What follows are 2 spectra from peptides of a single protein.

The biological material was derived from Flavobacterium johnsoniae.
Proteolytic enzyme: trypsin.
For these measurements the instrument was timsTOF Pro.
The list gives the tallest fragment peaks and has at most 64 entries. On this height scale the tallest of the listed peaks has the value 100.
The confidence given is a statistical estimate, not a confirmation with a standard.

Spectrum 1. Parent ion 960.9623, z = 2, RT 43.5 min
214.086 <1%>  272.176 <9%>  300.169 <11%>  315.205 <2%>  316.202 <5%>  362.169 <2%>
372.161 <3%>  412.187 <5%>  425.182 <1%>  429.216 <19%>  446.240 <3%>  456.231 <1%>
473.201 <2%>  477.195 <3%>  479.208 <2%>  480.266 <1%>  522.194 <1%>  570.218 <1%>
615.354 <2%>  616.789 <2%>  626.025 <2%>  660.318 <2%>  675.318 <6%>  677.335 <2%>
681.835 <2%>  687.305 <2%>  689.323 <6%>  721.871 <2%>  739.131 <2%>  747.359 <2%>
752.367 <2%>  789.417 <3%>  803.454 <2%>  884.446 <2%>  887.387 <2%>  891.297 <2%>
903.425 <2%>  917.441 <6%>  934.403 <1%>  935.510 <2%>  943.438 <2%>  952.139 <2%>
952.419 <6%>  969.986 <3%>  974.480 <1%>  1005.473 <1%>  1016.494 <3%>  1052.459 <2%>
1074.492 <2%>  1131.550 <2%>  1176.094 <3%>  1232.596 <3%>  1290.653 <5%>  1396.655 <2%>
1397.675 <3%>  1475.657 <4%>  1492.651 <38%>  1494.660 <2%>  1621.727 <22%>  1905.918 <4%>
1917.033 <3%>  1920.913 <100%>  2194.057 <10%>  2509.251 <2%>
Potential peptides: {"WLEPYTDVEIDNMPAK": 0.99}
Annotated peaks: 272.176 [a2] | 300.169 [b2] | 315.205 [y3] | 362.169 [internal PYT] | 429.216 [b3] | 446.240 [y4] | 477.195 [internal PYTD] | 479.208 [internal YTDV] | 616.789 [y11++] | 675.318 [y6] | 689.323 [b5] | 887.387 [b7-H2O] | 917.441 [y8] | 952.419 [precursor-NH3++] | 1016.494 [y9] | 1131.550 [y10] | 1232.596 [y11] | 1475.657 [b12] | 1621.727 [y14]

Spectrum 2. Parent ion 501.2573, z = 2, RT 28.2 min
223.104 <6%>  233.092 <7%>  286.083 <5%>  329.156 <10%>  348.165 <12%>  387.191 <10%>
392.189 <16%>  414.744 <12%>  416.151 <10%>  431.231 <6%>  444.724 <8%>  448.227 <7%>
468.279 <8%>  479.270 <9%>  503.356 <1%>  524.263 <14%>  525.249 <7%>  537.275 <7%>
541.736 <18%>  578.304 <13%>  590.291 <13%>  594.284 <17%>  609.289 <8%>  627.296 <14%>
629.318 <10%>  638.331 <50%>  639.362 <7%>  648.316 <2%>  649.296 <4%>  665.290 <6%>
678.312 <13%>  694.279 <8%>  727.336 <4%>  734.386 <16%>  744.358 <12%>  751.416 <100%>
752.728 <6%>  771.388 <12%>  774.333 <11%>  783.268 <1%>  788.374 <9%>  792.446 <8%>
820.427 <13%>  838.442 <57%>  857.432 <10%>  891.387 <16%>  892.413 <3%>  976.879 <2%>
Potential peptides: {"YSLTFQSR": 0.98}
Annotated peaks: 223.104 [a2] | 233.092 [b2-H2O] | 537.275 [y4] | 594.284 [b5-H2O] | 638.331 [y5] | 734.386 [y6-NH3] | 751.416 [y6] | 820.427 [y7-H2O] | 838.442 [y7]

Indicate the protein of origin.
Ferrochelatase (hemH, A0A1J7BUK0).

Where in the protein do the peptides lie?
YSLTFQSR (245-252), WLEPYTDVEIDNMPAK (258-273).

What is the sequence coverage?
The sequence coverage is 24 of 337 residues, equal to 7%.